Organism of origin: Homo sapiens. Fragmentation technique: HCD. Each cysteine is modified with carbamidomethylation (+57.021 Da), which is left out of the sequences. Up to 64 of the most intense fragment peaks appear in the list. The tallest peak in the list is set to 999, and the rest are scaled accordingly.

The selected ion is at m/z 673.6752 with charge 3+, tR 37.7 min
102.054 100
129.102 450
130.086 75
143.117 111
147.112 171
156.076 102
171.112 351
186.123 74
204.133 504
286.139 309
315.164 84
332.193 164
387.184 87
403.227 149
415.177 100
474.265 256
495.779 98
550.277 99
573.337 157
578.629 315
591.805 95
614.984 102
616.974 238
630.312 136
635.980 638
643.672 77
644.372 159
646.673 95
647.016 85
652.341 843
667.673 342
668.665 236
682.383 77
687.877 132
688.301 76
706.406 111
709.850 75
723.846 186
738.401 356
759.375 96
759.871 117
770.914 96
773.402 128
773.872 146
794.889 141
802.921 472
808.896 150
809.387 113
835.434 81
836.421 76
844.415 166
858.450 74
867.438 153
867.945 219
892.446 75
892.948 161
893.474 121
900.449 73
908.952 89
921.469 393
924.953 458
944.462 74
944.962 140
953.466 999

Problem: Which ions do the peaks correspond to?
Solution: [(953.466, "y18++"), (652.341, "prec-CH4SO+++"), (635.980, "y18+++"), (204.133, "y2"), (802.921, "y15++"), (924.953, "y17++"), (129.102, "y1-H2O"), (921.469, "y18-CH4SO++"), (738.401, "y14++"), (171.112, "b2"), (667.673, "prec-H2O+++"), (578.629, "y16+++"), (286.139, "b3"), (474.265, "y5"), (616.974, "y17+++"), (867.945, "y16++ isotope"), (723.846, "b13++"), (147.112, "y1"), (844.415, "b16++"), (332.193, "y3"), (644.372, "y7"), (573.337, "y6"), (867.438, "y16++"), (808.896, "b15++"), (403.227, "y4"), (944.962, "y18-NH3++"), (687.877, "y13++"), (143.117, "a2"), (706.406, "y14-CH4SO++"), (102.054, "imm. E"), (415.177, "b4"), (387.184, "a4"), (315.164, "y3-NH3"), (130.086, "y1-NH3"), (944.462, "y18-H2O++"), (186.123, "y2-H2O")]

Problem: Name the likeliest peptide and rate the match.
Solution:
1. LGDEETVRKAM[+15.9949]EAVAAQGK [confident]